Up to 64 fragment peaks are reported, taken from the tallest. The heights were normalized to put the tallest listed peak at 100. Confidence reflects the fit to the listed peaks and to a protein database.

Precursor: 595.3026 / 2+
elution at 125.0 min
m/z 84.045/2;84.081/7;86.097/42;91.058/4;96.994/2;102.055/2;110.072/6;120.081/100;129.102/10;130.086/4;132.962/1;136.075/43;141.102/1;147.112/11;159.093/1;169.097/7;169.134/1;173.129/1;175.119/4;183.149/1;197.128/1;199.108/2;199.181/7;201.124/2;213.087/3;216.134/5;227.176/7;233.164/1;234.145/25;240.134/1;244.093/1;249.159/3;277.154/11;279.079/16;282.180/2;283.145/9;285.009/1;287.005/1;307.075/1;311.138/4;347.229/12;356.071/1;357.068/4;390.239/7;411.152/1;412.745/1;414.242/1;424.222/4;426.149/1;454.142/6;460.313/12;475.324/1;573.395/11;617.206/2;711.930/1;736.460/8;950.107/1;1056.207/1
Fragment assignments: K-17 immonium (84.081), L/I immonium (86.097), F immonium (120.081), y1-18 (129.102), y1-17 (130.086), Y immonium (136.075), y1 (147.112), internal IS-28 (173.129), internal LL-28 (199.181), internal IS (201.124), y2-18 (216.134), internal LL (227.176), y2 (234.145), internal YL-28 (249.159), internal YL (277.154), a2 (279.079), internal YF-28 (283.145), b2 (307.075), internal YF (311.138), y3 (347.229), internal YLL (390.239), internal FYL (424.222), a3 (426.149), b3 (454.142), y4 (460.313), y5 (573.395), b4 (617.206), y6 (736.460)
Top candidate: C[Pyro-carbamidomethyl]YFYLLISK
Assignment confidence: moderate
Precursor neutral mass: 1188.591 Da

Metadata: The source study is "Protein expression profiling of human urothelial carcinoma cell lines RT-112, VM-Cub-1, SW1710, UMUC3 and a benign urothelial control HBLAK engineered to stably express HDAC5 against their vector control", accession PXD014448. The specimen is from Homo sapiens. Conditions of this sample: strain: RT-112; material: cultured cells; genotype: empty vector control; health: urothelial carcinoma; medium: DMEM GlutaMAX with 10% fetal calf serum. Enzyme used for proteolysis: trypsin. The fragmentation method was HCD, and the measurements were made on Q Exactive.